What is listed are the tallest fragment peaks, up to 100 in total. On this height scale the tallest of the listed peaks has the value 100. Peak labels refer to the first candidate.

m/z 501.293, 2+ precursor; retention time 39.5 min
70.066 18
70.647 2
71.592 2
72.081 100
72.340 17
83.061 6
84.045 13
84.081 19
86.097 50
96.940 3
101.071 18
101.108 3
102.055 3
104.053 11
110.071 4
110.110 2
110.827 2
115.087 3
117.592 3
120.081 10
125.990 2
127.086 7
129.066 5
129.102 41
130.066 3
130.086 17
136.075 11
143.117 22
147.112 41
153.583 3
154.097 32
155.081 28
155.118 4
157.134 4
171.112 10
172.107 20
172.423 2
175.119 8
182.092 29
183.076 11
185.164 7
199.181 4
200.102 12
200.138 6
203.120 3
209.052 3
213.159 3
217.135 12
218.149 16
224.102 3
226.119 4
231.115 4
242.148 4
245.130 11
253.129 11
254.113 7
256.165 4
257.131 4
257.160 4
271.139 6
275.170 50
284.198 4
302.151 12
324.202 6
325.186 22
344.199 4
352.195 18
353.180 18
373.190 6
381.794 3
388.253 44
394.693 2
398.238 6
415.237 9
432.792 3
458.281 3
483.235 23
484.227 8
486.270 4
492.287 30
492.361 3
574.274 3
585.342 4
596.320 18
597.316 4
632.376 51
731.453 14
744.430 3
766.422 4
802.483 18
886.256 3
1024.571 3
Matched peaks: 147.112 [y1 +K], 218.149 [y2 +A], 275.170 [y3 +G], 388.253 [y4 +L], 632.376 [y6 +MI], 731.453 [y7 +V], 802.483 [y8 +A], 200.102 [b2 +QA], 271.139 [b3 +A], 129.102 [y1-H2O], 130.086 [y1-NH3], 200.138 [y2-H2O], 257.160 [y3-H2O], 182.092 [b2-H2O], 183.076 [b2-NH3], 253.129 [b3-H2O], 254.113 [b3-NH3], 352.195 [b4-H2O], 353.180 [b4-NH3], 483.235 [b5-H2O], 596.320 [b6-H2O], 766.422 [b8-H2O], 101.071 [a1], 172.107 [a2], 492.287 [prec-H2O++], 129.066 [internal GA], 143.117 [internal AV-CO], 171.112 [internal AV], 203.120 [internal VM-CO], 217.135 [internal MI-CO], 231.115 [internal VM], 242.148 [internal AAV], 245.130 [internal MI], 284.198 [internal ILG], 302.151 [internal AVM], 344.199 [internal VMI], 373.190 [internal AAVM], 415.237 [internal AVMI], 72.081 [imm(V)], 84.045 [imm(Q-NH3)], 84.081 [imm(K-NH3)], 86.097 [imm(L/I)], 101.108 [imm(K)], 104.053 [imm(M)]
Proposed peptide: QAAVMILGAK
Chance of being right: 0.99
Chemical formula: C44H80N12O12S
Monoisotopic mass: 1000.5739 Da
Bonds covered: 7 of 9
From protein: lipopolysaccharide heptosyltransferase II (gmhB, A0A0K2GGF9)
Residues: 237-246
Observed mass: 1000.571 Da
Order not fixed by the main ion series: Q1-A2, M5-I6

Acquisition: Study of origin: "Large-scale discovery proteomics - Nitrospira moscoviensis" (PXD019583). organism=Nitrospira moscoviensis. Recorded for this sample: run type: fraction series; strain: M-1; genome: NZ_CP011801.1; material: cells; medium: NOB mineral salts medium with nitrite; setting: membrane bioreactor, steady state; extract: soluble protein fraction, high pH reversed-phase fractionated; fraction: high pH fraction 5. The proteins were cleaved with trypsin. Tandem mass spectra were obtained on Q Exactive.